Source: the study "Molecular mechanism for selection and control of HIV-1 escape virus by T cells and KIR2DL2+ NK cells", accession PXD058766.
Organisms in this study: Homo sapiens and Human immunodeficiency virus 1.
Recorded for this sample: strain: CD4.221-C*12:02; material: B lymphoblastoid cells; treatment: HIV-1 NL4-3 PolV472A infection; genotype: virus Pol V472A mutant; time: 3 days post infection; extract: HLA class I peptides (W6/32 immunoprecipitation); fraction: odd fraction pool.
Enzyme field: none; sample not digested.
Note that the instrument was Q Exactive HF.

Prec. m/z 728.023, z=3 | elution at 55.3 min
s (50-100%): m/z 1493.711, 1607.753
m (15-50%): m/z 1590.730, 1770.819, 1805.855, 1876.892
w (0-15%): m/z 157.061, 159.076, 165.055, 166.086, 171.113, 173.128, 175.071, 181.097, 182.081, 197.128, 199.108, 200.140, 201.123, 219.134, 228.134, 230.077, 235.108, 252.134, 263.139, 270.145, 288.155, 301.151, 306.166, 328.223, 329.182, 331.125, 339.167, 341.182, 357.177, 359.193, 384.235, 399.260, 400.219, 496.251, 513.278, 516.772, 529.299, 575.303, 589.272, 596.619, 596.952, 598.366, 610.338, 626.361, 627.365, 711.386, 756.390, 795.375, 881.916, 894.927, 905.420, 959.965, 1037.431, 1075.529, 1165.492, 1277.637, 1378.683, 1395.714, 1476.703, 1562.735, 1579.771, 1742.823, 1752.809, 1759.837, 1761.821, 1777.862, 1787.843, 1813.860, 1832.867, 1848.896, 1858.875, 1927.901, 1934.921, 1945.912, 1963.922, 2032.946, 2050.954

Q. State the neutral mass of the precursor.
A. A neutral mass of 2181.047 Da follows from (m/z − 1.00728) × 3.

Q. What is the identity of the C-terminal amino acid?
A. Residue: leucine or isoleucine (L/I).

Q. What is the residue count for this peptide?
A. 20 amino acid residues.

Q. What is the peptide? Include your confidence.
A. RAWARDYLSSATDNPTASSL
Est. probability: 0.99

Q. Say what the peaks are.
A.
mz,ion
157.06,internal SS-H2O
159.08,internal SA
171.11,internal PT-CO
175.07,internal SS
181.10,internal PT-H2O
199.11,internal PT
201.12,y2-H2O
219.13,y2
230.08,internal DN
252.13,internal PTA-H2O
270.15,internal PTA
288.16,y3-H2O
306.17,y3
331.13,internal TDN
357.18,internal PTAS
359.19,y4-H2O
516.77,b8^2+
575.30,y6
756.39,b6
795.38,b14-H2O^2+
905.42,y9
1277.64,b11
1378.68,b12
1493.71,b13
1590.73,b14-NH3
1607.75,b14
1777.86,a16
1787.84,b16-H2O
1805.86,b16
1848.90,a17
1858.88,b17-H2O
1876.89,b17
1945.91,b18-H2O
1963.92,b18
2032.95,b19-H2O
2050.95,b19

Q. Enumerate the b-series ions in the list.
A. b6, b8, b11, b12, b13, b14, b16, b17, b18 and b19.

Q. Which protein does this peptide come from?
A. Unconventional myosin-Ig (MYO1G, B0I1T2, Homo sapiens), residues 833 to 852.

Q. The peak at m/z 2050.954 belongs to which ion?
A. m/z 2050.954 is assigned as b19, that is, the first 19 residues (RAWARDYLSSATDNPTASS), charge 1+.

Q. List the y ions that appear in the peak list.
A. y2, y3, y6 and y9.